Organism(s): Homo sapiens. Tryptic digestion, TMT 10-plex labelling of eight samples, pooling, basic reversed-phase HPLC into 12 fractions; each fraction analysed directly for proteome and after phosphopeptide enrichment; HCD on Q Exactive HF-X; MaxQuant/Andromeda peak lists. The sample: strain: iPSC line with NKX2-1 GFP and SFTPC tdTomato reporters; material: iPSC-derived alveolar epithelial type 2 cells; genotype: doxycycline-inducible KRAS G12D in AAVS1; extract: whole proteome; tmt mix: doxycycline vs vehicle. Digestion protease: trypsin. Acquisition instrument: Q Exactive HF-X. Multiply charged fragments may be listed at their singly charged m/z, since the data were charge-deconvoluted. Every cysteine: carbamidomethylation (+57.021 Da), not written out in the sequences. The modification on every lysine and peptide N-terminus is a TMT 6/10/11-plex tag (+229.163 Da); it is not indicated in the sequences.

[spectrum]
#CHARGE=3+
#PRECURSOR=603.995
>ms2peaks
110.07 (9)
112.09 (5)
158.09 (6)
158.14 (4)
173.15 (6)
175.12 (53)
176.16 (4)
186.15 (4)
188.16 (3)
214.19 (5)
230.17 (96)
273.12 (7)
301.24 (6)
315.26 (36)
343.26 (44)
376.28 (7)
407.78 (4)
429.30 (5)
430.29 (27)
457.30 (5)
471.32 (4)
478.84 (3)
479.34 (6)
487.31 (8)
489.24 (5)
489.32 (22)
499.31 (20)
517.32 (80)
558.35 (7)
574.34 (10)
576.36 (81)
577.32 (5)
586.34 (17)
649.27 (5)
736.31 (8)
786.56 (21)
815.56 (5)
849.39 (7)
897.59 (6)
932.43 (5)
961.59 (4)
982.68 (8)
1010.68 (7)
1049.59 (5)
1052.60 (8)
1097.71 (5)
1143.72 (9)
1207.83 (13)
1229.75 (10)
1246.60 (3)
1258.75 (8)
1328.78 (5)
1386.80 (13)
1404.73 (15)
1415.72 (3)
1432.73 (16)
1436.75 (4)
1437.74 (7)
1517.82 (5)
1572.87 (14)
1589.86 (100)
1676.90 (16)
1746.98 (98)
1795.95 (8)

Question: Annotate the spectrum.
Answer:
- 175.12: y1
- 489.24: y5
- 649.27: y6
- 736.31: y7
- 849.39: y8
- 343.26: b1
- 457.30: b2
- 407.78: b3 2+
- 961.59: b4
- 158.09: y1-NH3
- 273.12: y2-NH3
- 932.43: y9-CH4SO
- 897.59: b4-CH4SO
- 1010.68: b5-CH4SO
- 1097.71: b6-CH4SO
- 1328.78: b8-CH4SO
- 315.26: a1
- 429.30: a2
- 786.56: a3
- 112.09: imm(R-NH3)
- 230.17: tag ion

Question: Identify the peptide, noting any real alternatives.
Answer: INKM[+15.9949]LSCAGADR - 0.99